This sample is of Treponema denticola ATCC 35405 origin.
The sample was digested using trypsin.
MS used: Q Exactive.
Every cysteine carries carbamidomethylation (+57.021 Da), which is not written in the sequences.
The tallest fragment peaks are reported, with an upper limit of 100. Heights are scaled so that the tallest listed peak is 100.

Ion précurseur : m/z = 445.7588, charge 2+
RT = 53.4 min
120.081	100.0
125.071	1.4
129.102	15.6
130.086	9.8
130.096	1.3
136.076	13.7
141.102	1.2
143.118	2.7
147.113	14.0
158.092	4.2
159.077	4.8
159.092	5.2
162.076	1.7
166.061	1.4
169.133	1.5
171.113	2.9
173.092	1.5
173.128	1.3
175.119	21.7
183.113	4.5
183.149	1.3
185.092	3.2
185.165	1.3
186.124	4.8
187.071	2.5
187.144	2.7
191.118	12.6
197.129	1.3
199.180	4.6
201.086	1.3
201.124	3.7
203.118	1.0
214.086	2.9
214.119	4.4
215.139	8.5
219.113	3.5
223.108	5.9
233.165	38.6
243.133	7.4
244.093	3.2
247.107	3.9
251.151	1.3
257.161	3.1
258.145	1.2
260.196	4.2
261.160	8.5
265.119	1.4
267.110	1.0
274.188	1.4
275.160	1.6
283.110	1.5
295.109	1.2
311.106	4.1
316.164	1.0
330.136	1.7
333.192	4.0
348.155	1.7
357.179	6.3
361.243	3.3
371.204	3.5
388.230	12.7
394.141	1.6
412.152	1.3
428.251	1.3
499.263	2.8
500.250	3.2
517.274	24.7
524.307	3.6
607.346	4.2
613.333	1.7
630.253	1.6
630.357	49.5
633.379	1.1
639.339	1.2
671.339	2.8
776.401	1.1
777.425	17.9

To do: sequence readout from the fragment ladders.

From precursor m/z 445.7588 and charge 2+, the neutral mass comes to 889.503 Da.

y series read C-terminus first; origin at water plus a proton (19.018):
y1 175.119: +156.101 = R
y2 274.188: +99.069 = V
y3 388.230: +114.042 = N
y4 517.274: +129.044 = E
y5 630.357: +113.083 = L/I
y6 777.425: +147.068 = F
MH+ - last y ion: 113.09 = L/I

We match the spectrum to LFIENVR, calculated mass 889.502 Da. The mass differences alone cannot distinguish L from I.

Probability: 0.99
Fragment assignments: 120.081 (immonium F), 630.357 (y5), 233.165 (a2), 517.274 (y4), 175.119 (y1), 777.425 (y6), 388.230 (y3), 215.139 (IE-28 internal), 261.160 (b2), 243.133 (IE internal), 357.179 (IEN internal), 186.124 (NV-28 internal), 214.119 (NV internal), 158.092 (y1-17), 371.204 (y3-17), 500.250 (y4-17), 244.093 (EN internal), 257.161 (y2-17), 499.263 (y4-18), 613.333 (y5-17), 274.188 (y2)